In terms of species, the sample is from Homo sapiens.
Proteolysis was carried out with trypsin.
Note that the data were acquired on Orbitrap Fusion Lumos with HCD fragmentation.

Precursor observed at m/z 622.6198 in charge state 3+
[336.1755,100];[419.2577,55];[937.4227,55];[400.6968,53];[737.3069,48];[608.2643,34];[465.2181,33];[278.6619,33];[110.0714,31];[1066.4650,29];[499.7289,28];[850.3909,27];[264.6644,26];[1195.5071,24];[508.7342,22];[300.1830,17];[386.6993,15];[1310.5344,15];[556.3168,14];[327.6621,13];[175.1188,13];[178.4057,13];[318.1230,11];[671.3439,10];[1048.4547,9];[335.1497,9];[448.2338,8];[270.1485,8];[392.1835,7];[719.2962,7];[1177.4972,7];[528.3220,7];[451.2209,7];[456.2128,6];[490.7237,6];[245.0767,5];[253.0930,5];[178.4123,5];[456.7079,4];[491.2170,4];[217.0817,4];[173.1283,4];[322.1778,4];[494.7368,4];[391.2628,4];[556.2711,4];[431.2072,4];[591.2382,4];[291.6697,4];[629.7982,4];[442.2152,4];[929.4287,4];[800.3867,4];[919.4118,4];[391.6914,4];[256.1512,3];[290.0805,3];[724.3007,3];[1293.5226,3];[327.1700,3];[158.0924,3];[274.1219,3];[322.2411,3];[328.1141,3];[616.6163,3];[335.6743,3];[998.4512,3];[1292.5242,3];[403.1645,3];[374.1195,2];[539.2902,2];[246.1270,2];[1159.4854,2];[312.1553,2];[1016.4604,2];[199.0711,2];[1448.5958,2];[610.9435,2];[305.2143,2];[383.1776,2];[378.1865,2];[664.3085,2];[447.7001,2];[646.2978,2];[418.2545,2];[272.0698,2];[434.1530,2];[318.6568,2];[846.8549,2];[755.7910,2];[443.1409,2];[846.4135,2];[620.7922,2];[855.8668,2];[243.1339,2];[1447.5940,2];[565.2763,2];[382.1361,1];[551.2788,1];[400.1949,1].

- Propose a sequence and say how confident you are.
  (tmtpro)-NHDEESLEC(cam)LC(cam)R, 99%

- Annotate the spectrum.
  [(110.0714, "imm(H)"), (158.0924, "y1-NH3"), (175.1188, "y1"), (199.0711, "internal ES-H2O"), (217.0817, "internal ES"), (243.1339, "internal LE"), (245.0767, "internal DE"), (246.1270, "internal C(cam)L-CO"), (253.0930, "internal HD"), (270.1485, "b2-NH3^2"), (272.0698, "internal EC(cam)-H2O"), (274.1219, "internal C(cam)L"), (278.6619, "b2^2"), (290.0805, "internal EC(cam)"), (305.2143, "whole tag"), (318.1230, "y2-NH3"), (327.1700, "b3-H2O^2"), (327.6621, "b3-NH3^2"), (335.1497, "y2"), (336.1755, "b3^2"), (374.1195, "internal DEE"), (382.1361, "internal HDE"), (391.2628, "a1"), (391.6914, "b4-H2O^2"), (392.1835, "b4-NH3^2"), (400.6968, "b4^2"), (403.1645, "internal LEC(cam)"), (419.2577, "b1"), (431.2072, "y3-NH3"), (434.1530, "internal C(cam)LC(cam)"), (448.2338, "y3"), (456.2128, "b5-H2O^2"), (456.7079, "b5-NH3^2"), (465.2181, "b5^2"), (499.7289, "b6-H2O^2"), (508.7342, "b6^2"), (528.3220, "a2"), (539.2902, "b2-NH3"), (556.2711, "b7-H2O^2"), (556.3168, "b2"), (565.2763, "b7^2"), (591.2382, "y4-NH3"), (608.2643, "y4"), (616.6163, "precursor-H2O^3"), (620.7922, "b8-H2O^2"), (629.7982, "b8^2"), (671.3439, "b3"), (719.2962, "y5-H2O"), (724.3007, "y11^2"), (737.3069, "y5"), (800.3867, "b4"), (850.3909, "y6"), (919.4118, "y7-H2O"), (929.4287, "b5"), (937.4227, "y7"), (998.4512, "b6-H2O"), (1016.4604, "b6"), (1048.4547, "y8-H2O"), (1066.4650, "y8"), (1177.4972, "y9-H2O"), (1195.5071, "y9"), (1292.5242, "y10-H2O"), (1293.5226, "y10-H2O+i"), (1310.5344, "y10"), (1447.5940, "y11"), (1448.5958, "y11+i")]

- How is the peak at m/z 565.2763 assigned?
  The ion b7^2 gives the peak at m/z 565.2763; it corresponds to the first 7 residues (NHDEESL), charge 2+.